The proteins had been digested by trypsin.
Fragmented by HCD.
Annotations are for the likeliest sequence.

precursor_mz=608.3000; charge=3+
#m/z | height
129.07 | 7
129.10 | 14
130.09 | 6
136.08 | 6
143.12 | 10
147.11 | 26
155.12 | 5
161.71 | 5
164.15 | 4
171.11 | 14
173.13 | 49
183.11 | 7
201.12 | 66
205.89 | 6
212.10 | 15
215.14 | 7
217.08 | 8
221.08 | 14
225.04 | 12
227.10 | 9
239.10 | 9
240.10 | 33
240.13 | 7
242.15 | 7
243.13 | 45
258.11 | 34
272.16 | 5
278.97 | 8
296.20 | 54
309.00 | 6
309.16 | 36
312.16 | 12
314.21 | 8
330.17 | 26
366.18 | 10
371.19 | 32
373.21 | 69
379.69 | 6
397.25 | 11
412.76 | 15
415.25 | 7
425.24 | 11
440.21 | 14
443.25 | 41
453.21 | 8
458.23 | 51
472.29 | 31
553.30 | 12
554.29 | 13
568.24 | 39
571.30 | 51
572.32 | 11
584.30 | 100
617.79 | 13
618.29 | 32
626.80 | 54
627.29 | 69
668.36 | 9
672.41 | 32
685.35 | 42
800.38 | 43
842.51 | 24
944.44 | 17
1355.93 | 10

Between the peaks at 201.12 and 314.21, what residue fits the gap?
Measured gap 113.09 versus residue mass 113.08: a match to leucine or isoleucine (L/I).

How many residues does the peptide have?
17 residues in total.

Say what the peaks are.
147.11 y1 +K | 373.21 y3 +PE | 584.30 y5 +PN | 685.35 y6 +T | 800.38 y7 +D | 944.44 y9 +GS | 626.80 y12^2 +PPN | 201.12 b2 +IS | 314.21 b3 +L | 443.25 b4 +E | 571.30 b5 +Q | 668.36 b6 +P | 129.10 y1-18 | 130.09 y1-17 | 617.79 y12-18^2 | 183.11 b2-18 | 296.20 b3-18 | 425.24 b4-18 | 553.30 b5-18 | 554.29 b5-17 | 173.13 a2 | 415.25 a4 | 212.10 int(PN) | 215.14 int(LE-28) | 217.08 int(DT) | 227.10 int(PE) | 240.10 int(EQ-18) | 243.13 int(LE) | 258.11 int(EQ) | 309.16 int(PPN) | 312.16 int(SLE-18) | 330.17 int(SLE) | 366.18 int(PPNG) | 371.19 int(LEQ) | 453.21 int(PPNGS) | 458.23 int(SLEQ) | 568.24 int(PPNGSD)

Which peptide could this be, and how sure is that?
ISLEQPPNGSDTPNPEK
Match confidence: very strong
Could also be: none close

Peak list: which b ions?
b2, b3, b4, b5 and b6.

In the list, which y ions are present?
y1, y3, y5, y6, y7, y9 and y12.

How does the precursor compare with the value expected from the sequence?
Computed m/z 608.2988, giving +2.0 ppm error.

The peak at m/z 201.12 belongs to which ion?
m/z 201.12 is due to b2, that is, the first 2 residues (IS), charge 1+.